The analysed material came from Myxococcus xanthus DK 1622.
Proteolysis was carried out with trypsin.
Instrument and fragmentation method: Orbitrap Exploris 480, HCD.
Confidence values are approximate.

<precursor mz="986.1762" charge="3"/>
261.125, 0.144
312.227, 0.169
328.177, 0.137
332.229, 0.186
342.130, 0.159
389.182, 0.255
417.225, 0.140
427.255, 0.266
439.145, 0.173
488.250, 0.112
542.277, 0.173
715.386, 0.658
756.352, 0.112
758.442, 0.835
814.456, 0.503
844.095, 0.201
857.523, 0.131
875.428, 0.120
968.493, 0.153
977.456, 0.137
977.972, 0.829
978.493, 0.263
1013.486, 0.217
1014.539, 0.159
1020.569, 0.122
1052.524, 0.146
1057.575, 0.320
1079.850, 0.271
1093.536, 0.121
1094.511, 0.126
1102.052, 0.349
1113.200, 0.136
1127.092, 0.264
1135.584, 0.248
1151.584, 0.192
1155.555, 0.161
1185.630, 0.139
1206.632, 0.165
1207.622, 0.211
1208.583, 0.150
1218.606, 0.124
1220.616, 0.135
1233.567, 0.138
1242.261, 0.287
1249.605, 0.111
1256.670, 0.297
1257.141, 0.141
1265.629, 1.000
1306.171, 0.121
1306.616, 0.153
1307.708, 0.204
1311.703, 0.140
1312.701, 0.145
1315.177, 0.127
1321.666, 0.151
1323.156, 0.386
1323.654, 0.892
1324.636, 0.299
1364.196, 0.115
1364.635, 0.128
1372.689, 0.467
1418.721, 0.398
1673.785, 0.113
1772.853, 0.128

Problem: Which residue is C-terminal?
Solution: K, lysine.

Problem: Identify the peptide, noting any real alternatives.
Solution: VLVDPMVVDASGHTTIDWYVPTLDGKK
Estimated confidence: 99%

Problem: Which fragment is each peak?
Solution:
312.227,b3
332.229,y3
427.255,b4
758.442,y7
857.523,y8
968.493,b9
1020.569,y9
1052.524,y19++
1093.536,y20-NH3++
1102.052,y20++
1151.584,y21++
1206.632,y10
1208.583,y22-NH3++
1257.141,y23-NH3++
1265.629,y23++
1321.666,y11
1323.156,y24++
1323.654,y24++ M+1
1364.196,y25-NH3++
1372.689,y25++
Probable co-eluting peptide: EGYAAAKPIILEPMMKVEVQAPEDFQGSVVGQLNQR/4 at m/z 986.51, with y6 715.386, y7 814.456, y10 1057.575, y11 1185.630